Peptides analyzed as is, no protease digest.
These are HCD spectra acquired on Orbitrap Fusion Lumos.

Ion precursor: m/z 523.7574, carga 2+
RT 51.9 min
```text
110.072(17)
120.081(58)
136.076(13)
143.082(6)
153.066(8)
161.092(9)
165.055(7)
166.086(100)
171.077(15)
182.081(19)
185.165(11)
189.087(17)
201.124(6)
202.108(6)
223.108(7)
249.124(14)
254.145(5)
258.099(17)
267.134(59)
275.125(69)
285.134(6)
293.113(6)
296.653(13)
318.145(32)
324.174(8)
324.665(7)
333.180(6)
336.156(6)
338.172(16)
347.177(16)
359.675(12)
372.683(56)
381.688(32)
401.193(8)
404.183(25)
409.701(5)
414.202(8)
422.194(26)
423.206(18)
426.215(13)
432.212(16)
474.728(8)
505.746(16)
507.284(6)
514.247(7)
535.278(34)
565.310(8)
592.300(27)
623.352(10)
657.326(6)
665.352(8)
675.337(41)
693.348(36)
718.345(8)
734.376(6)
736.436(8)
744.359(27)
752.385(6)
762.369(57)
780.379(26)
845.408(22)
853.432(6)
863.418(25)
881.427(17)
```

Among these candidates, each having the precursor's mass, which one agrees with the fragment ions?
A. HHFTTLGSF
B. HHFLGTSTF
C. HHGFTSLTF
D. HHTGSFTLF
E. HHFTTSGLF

B, peptide HHFLGTSTF. Matched b and y fragment ions: 4 for A, 11 for B, 5 for C, 3 for D and 4 for E.

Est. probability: 99%
Fragment annotation: 110.072 [imm(H)], 120.081 [imm(F)], 161.092 [internal-TS-CO], 166.086 [y1], 171.077 [internal-TS-H2O], 189.087 [internal-TS], 249.124 [y2-H2O], 267.134 [y2], 275.125 [b2], 285.134 [internal-HF], 296.653 [b5^2], 336.156 [y3-H2O], 338.172 [b6-H2O^2], 347.177 [b6^2], 381.688 [b7-H2O^2], 404.183 [b3-H2O], 422.194 [b3], 432.212 [b8-H2O^2], 507.284 [a4], 535.278 [b4], 592.300 [b5], 665.352 [a6], 675.337 [b6-H2O], 693.348 [b6], 752.385 [a7], 762.369 [b7-H2O], 780.379 [b7], 853.432 [a8], 863.418 [b8-H2O], 881.427 [b8]